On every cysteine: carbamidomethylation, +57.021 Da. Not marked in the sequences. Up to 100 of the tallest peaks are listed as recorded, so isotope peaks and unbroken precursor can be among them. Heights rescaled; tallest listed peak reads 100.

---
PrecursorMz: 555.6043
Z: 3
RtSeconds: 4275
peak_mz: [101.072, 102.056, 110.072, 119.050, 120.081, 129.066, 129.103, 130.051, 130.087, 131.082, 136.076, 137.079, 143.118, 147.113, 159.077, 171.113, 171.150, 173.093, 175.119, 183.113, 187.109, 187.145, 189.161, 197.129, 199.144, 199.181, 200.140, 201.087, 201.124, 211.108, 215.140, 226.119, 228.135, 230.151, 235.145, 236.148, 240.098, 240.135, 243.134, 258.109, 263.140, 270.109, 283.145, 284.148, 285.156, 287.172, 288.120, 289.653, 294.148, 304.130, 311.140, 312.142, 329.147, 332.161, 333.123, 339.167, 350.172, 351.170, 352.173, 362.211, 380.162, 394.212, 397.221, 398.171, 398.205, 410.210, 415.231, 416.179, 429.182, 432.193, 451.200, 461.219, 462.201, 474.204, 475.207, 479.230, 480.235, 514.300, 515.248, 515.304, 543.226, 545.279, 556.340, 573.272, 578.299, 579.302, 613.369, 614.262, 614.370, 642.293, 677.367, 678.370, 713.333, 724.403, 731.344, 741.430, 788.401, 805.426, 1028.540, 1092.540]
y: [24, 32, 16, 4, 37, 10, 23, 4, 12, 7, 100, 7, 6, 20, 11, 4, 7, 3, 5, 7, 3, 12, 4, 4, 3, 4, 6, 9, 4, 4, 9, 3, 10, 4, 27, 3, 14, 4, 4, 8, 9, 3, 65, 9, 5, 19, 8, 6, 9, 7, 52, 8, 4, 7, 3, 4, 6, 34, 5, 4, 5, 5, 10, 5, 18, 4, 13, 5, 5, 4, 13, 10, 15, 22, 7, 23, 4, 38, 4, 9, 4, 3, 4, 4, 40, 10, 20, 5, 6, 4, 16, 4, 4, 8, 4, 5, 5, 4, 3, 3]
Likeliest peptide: YFYVSAEQVVQGM(+15.99)K [almost certain, 99%]
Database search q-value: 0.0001; Protein: Thioredoxin domain-containing protein 12 (TXNDC12, O95881); Taxon: Homo sapiens; Neutral mass: 1663.791 Da
Assigned peaks:
147.113,y1
294.148,y2
351.170,y3
479.230,y4
578.299,y5
289.653,y5(2+)
677.367,y6
805.426,y7
1092.540,y10
311.140,b2
474.204,b3
573.272,b4
731.344,b6
129.103,y1-H2O
130.087,y1-NH3
230.151,y2-CH4SO
287.172,y3-CH4SO
415.231,y4-CH4SO
461.219,y4-H2O
462.201,y4-NH3
514.300,y5-CH4SO
613.369,y6-CH4SO
741.430,y7-CH4SO
788.401,y7-NH3
1028.540,y10-CH4SO
642.293,b5-H2O
713.333,b6-H2O
283.145,a2
545.279,a4
131.082,int SA-CO
159.077,int SA
171.150,int VV-CO
173.093,int AE-CO
187.109,int VS
199.144,int VV
200.140,int QV-CO
201.087,int AE
228.135,int QV
235.145,int YV-CO
240.098,int EQ-H2O
258.109,int EQ
263.140,int YV
270.109,int SAE-H2O
285.156,int VQG
288.120,int SAE
329.147,int AEQ
332.161,int YVS-H2O
333.123,int QGM(+15.99)
350.172,int YVS
410.210,int FYV
416.179,int SAEQ
432.193,int VQGM(+15.99)
101.072,imm(Q)
102.056,imm(E)
120.081,imm(F)
136.076,imm(Y)
137.079,imm(Y) 13C
236.148,int YV-CO 13C
284.148,a2 13C
312.142,b2 13C
352.173,y3 13C
475.207,b3 13C
480.235,y4 13C
515.304,y5-CH4SO 13C
579.302,y5 13C
614.370,y6-CH4SO 13C
678.370,y6 13C

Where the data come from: The biological material was derived from Homo sapiens. Experimental condition: strain: U2OS; material: cells; treatment: MG132 (proteasome inhibitor); dose: 10 µM; time: 4 h; medium: DMEM with 10% fetal bovine serum; extract: diGly (K-ε-GG) antibody enrichment; fraction: pool P1. The peptides come from proteins digested with trypsin. MS instrument: Q Exactive | fragmentation: HCD.